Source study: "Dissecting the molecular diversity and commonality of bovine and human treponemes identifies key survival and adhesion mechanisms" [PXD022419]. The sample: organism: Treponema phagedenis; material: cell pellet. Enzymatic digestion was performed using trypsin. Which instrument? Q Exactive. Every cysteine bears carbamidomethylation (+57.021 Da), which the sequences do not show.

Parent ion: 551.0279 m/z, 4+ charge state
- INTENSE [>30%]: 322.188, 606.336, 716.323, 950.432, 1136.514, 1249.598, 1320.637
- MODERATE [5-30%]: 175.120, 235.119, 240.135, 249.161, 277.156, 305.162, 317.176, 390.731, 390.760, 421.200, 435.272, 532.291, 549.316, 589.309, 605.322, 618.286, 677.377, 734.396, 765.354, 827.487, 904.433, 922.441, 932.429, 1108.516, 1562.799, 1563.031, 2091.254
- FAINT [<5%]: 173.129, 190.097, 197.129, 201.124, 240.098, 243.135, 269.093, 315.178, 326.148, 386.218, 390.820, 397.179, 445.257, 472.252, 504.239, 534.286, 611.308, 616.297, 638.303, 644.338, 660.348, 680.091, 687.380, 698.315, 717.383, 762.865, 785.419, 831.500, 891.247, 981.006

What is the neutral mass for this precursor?
2200.082 Da, i.e. (m/z − 1.00728) × 4.

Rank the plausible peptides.
EDSIRDPHWLAFGAGNIFR (prob. 0.99)

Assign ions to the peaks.
mz,ion
173.13,int SI-CO
175.12,y1
201.12,int SI
235.12,int PH
305.16,y2-NH3
322.19,y2
421.20,int PHW
435.27,y3
472.25,int DSIR
532.29,y4-NH3
534.29,int PHWL
549.32,y4
589.31,y5-NH3
605.32,int PHWLA
606.34,y5
616.30,b10-H2O++
660.35,y6-NH3
677.38,y6
698.32,b6-H2O
716.32,b6
734.40,y7
762.87,b13++
922.44,a8
932.43,b8-H2O
950.43,b8
1108.52,a9
1136.51,b9
1249.60,b10
1320.64,b11

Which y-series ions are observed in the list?
y1, y2, y3, y4, y5, y6 and y7.

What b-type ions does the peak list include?
b6, b8, b9, b10, b11 and b13.

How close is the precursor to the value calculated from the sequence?
Referenced to the computed m/z of 551.0276, the error is +0.5 ppm.